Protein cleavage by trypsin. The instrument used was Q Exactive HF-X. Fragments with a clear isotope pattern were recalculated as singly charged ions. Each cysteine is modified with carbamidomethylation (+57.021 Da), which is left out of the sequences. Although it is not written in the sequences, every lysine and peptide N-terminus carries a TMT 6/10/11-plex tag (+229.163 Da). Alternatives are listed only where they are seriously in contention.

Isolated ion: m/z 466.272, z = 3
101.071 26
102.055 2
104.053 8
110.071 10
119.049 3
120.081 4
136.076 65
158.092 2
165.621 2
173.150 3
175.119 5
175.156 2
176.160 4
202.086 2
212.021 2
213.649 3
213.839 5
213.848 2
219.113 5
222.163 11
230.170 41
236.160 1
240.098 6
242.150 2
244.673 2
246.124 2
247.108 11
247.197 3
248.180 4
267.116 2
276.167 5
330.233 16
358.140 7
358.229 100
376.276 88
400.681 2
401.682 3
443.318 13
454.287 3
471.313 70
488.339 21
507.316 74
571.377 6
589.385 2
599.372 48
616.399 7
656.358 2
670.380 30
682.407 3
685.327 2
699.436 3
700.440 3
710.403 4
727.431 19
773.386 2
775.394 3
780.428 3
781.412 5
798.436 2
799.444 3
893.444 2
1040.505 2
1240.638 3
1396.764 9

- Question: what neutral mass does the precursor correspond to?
  1395.794 Da = 3 × (m/z − 1.00728).

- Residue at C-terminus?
  Lysine, written K.

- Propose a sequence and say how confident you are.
  QIQQYMK [0.99]

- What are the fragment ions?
  376.28 y1+ | 507.32 y2+ | 670.38 y3+ | 798.44 y4+ | 358.23 b1+ | 471.31 b2+ | 599.37 b3+ | 727.43 b4+ | 780.43 y4-H2O+ | 781.41 y4-NH3+ | 454.29 b2-NH3+ | 710.40 b4-NH3+ | 330.23 a1+ | 443.32 a2+ | 571.38 a3+ | 699.44 a4+ | 242.15 internal-IQ | 101.07 imm. Q | 104.05 imm. M | 136.08 imm. Y | 230.17 intact tag